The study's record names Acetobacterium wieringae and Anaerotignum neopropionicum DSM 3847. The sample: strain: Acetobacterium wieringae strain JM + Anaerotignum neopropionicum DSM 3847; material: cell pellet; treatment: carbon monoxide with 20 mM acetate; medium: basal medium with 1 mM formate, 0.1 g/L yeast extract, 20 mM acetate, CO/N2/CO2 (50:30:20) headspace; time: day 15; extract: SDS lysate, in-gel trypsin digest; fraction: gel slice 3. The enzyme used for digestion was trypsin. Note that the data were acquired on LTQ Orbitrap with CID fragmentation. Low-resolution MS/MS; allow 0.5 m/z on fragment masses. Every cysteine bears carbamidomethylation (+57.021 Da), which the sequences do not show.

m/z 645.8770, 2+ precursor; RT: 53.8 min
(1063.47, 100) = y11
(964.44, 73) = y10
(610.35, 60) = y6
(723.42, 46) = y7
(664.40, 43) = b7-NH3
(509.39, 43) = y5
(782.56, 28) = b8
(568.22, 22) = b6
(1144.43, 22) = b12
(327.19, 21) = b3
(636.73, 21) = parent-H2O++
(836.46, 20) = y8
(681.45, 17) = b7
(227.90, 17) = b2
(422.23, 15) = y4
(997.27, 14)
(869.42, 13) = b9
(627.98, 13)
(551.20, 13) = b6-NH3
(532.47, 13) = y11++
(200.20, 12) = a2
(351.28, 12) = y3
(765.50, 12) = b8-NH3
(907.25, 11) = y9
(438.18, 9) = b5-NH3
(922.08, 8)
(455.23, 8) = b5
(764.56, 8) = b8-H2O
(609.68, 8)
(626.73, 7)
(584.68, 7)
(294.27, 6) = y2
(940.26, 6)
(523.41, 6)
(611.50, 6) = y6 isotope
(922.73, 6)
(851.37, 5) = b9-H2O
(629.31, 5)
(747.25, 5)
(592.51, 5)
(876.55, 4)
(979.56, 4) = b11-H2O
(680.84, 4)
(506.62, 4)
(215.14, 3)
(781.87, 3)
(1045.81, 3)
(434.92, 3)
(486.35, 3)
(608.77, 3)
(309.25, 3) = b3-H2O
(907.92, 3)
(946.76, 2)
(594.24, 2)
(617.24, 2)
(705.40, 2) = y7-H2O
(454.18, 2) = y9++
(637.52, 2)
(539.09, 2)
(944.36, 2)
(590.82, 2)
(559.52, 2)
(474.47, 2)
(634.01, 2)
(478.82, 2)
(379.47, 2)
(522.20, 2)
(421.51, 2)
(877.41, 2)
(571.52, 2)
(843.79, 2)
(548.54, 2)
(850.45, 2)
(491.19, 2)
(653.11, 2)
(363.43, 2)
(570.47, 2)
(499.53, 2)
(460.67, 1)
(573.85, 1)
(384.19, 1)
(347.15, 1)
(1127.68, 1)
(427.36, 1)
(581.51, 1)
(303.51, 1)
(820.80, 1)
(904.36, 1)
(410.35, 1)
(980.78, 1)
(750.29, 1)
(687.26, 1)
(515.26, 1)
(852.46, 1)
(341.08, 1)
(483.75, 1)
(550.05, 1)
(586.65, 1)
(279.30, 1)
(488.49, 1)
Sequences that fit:
#1 NIVGALLTSAGFK (confidence 0.99)
Mods: none
Calculated monoisotopic mass: 1289.7343 Da
Precursor error: +4.0 ppm
Matched intensity: 78%
Bonds covered: 11 of 12
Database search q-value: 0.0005
Measured neutral mass: 1289.739 Da
Residues whose order the peaks leave open: N1-I2